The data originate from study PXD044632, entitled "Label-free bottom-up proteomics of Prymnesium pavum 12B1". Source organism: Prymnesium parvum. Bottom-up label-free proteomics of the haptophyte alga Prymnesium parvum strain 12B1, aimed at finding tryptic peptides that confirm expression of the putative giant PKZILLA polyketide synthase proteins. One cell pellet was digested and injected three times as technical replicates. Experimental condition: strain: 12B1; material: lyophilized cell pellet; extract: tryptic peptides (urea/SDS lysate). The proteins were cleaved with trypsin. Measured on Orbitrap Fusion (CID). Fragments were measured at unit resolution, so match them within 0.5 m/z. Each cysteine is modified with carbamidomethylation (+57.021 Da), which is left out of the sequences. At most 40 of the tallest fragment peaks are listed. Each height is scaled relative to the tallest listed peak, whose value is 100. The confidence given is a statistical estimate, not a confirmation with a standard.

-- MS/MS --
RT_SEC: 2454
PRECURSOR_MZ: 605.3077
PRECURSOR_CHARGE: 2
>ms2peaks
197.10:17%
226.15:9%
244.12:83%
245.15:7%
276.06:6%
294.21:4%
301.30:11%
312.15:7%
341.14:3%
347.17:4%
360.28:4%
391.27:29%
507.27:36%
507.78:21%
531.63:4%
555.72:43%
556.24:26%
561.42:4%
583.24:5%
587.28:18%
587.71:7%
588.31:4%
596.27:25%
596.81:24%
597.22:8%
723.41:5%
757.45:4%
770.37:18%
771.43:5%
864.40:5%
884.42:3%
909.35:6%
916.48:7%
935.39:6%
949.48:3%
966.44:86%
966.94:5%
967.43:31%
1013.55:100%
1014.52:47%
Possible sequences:
* VPPPAPYEDPK, confident, 99%
Chemical formula: C57H84N12O17; Mass error: -5.7 ppm; Bonds covered: 5 of 10; Protein match: 60S ribosomal protein L7a (AB1Y20_004130, A0AB34J8A0); Protein positions: 12-22; Neutral mass: 1208.601 Da; Order taken from the database: A5-D9, P10-K11
Annotation: b2 (197.10); y2-H2O (226.15); y2 (244.12); b3-H2O (276.06); b3 (294.21); y3-H2O (341.14); b4 (391.27); y9^2 (507.27); y10^2 (555.72); parent-H2O^2 (596.27); y8 (916.48); b9-NH3 (949.48); b9 (966.44); y9 (1013.55); y9 isotope (1014.52)